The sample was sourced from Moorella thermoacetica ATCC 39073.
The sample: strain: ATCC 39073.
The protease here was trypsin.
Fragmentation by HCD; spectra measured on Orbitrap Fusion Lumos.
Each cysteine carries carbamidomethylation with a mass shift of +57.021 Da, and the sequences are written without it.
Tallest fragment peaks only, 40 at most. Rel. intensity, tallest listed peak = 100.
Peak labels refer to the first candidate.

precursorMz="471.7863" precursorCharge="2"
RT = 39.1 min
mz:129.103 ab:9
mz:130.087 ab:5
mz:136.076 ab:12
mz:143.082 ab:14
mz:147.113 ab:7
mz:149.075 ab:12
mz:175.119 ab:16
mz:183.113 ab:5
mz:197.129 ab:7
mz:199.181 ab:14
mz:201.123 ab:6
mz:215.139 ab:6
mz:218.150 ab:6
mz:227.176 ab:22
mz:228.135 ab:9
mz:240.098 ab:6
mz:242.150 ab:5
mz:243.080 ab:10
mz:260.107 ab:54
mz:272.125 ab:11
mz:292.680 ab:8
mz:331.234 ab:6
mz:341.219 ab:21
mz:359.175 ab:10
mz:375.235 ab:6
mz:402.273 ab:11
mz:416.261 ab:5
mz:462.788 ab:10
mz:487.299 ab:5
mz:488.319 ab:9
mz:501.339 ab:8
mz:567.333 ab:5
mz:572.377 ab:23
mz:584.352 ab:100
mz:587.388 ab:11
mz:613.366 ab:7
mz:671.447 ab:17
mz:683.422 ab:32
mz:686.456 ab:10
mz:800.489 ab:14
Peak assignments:
129.103  y1-H2O
130.087  y1-NH3
143.082  b2
147.113  y1
201.123  y2-NH3
218.150  y2
242.150  internal AVA
272.125  b3
331.234  y3
341.219  internal VAVA
402.273  y4
501.339  y5
572.377  y6
671.447  y7
800.489  y8
ID: AAEVAVALAK, very high
PTMs: none; Molecular formula: C42H75N11O13; Mass error: +3.7 ppm; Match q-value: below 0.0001; Source protein: D-xylose-binding periplasmic protein (Moth_2022, Q2RGX1); Location: 297-306; Species: Moorella thermoacetica; Residues whose order the peaks leave open: none
Apparently also in the isolation window: MQVPAGLAR (2+, m/z 471.76): y1 175.119, b2 260.107, b3 359.175, y4 416.261, y5 487.299, y6 584.352, y7 683.422